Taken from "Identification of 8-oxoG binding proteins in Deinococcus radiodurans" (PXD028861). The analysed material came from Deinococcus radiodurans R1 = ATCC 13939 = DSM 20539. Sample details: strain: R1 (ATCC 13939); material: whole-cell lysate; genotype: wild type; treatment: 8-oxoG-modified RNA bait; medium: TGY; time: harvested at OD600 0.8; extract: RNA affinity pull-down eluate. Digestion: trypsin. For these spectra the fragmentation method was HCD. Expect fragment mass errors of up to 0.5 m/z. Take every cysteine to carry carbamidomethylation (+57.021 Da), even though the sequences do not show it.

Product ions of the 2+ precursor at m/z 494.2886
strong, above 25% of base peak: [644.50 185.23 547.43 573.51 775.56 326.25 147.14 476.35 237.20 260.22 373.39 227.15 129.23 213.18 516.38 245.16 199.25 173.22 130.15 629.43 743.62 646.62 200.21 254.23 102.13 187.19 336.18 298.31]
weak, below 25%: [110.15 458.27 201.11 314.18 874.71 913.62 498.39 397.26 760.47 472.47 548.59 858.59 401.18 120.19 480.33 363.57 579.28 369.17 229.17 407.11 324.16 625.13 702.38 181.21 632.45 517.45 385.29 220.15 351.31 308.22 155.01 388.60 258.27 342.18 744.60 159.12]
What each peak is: 147.14 -> y1 | 260.22 -> y2 | 373.39 -> y3 | 472.47 -> y4 | 573.51 -> y5 | 644.50 -> y6 | 743.62 -> y7 | 858.59 -> y8 | 245.16 -> b2 | 516.38 -> b5 | 129.23 -> y1-H2O | 227.15 -> b2-H2O | 326.25 -> b3-H2O | 397.26 -> b4-H2O | 498.39 -> b5-H2O | 102.13 -> a1 | 517.45 -> b5 13C | 744.60 -> y7 13C
Call: EDVATVLLK
ID confidence: 99%
Mods: none; Chemical formula: C44H78N10O15; Theoretical neutral mass: 986.5648 Da; Mass error: -2.2 ppm; Bond coverage: 8 of 8; Neutral mass: 986.563 Da